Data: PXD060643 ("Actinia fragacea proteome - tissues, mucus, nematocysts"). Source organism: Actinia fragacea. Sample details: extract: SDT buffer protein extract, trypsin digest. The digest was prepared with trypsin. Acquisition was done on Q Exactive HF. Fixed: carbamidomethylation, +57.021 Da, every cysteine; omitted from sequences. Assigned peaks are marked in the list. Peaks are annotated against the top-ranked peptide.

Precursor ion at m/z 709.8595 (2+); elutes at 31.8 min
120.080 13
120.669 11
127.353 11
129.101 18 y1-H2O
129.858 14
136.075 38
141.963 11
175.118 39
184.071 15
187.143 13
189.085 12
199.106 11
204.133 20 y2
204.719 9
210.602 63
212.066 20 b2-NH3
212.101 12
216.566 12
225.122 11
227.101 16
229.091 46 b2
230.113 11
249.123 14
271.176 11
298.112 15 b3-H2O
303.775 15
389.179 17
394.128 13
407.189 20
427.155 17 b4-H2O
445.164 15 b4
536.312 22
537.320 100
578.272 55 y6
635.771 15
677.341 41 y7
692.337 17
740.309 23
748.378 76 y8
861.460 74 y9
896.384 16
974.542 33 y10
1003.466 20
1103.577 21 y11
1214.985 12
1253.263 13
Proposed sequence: NNSELIAVGTSEGK
Est. probability: 0.99
Modified residues: none
Theoretical neutral mass: 1417.7049 Da
Error: -0.3 ppm
Matched intensity: 41%
Bonds covered: 8 of 13
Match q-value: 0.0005
Protein match: Uncharacterized protein LOC116294664 isoform X1 (LOC116294664, A0A6P8HZX9)
Observed mass: 1417.704 Da
Order not fixed by the main ion series: G9-E12, G13-K14